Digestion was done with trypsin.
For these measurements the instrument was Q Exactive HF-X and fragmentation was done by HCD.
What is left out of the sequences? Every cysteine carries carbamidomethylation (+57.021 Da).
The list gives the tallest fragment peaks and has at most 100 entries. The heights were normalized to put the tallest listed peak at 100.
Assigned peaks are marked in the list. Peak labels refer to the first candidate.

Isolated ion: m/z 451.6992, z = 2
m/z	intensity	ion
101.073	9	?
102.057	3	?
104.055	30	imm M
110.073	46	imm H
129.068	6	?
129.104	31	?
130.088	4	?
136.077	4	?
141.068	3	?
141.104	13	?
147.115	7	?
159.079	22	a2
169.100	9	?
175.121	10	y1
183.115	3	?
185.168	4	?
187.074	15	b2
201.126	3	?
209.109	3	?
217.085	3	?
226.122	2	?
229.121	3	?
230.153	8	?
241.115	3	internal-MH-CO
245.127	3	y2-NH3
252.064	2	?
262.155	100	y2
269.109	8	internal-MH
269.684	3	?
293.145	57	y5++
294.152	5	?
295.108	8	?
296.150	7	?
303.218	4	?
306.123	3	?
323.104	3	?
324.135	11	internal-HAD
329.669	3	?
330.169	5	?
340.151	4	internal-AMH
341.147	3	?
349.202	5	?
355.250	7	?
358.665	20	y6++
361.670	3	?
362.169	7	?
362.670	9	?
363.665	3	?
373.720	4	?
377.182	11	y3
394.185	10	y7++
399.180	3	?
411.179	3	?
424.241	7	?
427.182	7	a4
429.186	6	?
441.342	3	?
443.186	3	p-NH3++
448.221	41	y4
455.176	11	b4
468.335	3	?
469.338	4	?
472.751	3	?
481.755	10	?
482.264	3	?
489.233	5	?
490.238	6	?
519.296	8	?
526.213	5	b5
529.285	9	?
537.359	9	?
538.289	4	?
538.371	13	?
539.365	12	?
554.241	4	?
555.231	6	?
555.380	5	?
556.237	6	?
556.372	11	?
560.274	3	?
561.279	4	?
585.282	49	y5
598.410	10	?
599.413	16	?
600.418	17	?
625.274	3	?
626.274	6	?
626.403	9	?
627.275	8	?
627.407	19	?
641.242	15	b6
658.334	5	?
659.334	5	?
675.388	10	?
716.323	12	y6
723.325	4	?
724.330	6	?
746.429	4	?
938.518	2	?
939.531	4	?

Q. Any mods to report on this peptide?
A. The answer is no.

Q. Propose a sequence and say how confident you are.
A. DAMHADSR
ID confidence: secure, 99%

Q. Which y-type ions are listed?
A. y1, y2, y3, y4, y5, y6 and y7.

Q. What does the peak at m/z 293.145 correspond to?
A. The ion y5++ gives the peak at m/z 293.145; it corresponds to the last 5 residues (HADSR), charge 2+.